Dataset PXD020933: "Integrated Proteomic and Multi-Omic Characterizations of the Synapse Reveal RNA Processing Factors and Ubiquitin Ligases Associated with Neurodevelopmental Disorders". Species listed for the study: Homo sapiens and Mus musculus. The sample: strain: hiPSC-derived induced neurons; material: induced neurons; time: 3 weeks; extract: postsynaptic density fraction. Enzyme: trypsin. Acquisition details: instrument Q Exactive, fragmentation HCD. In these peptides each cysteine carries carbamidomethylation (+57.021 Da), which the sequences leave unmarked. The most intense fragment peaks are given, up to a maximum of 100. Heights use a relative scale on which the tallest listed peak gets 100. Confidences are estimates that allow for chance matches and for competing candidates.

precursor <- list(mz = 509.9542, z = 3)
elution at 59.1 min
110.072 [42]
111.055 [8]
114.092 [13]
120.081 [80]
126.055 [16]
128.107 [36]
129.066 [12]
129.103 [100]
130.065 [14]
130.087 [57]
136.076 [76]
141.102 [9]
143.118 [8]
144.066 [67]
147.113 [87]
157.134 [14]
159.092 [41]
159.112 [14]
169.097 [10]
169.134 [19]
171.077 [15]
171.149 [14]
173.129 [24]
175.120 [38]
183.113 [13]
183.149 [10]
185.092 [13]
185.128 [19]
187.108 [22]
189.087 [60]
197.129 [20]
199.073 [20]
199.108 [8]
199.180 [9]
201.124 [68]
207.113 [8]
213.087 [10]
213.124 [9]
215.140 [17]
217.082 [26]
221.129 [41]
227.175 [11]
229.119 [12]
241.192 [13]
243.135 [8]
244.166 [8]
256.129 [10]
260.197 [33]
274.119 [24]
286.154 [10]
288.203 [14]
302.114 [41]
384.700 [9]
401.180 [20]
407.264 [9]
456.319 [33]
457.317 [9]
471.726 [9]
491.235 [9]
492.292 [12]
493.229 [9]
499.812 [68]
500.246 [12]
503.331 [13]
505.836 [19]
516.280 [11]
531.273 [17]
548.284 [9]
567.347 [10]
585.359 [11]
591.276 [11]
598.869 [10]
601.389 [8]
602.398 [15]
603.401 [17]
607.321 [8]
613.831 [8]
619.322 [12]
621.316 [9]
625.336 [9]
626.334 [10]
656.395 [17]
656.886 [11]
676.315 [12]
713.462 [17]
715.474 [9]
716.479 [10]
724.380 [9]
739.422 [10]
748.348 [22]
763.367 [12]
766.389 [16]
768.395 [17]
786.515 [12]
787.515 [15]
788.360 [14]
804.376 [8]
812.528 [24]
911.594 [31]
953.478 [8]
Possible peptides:
- DTDWVVVKEPVIK (prob. 0.99)
PTMs: none | Monoisotopic mass: 1526.8344 Da | Intensity explained: 30% | Bond coverage: 10 of 12 | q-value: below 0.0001 | Protein: Phosphatidylinositol 4-kinase type 2-alpha (PI4K2A, Q9BTU6) | Species: Homo sapiens
Identified fragments: 129.103 y1-H2O, 130.087 y1-NH3, 147.113 y1, 159.092 imm(W), 189.087 a2, 199.073 b2-H2O, 217.082 b2, 260.197 y2, 401.180 internal DWV, 456.319 y4, 505.836 y9++, 567.347 y5-H2O, 585.359 y5, 598.869 y10++, 656.395 y11++, 713.462 y6, 812.528 y7, 911.594 y8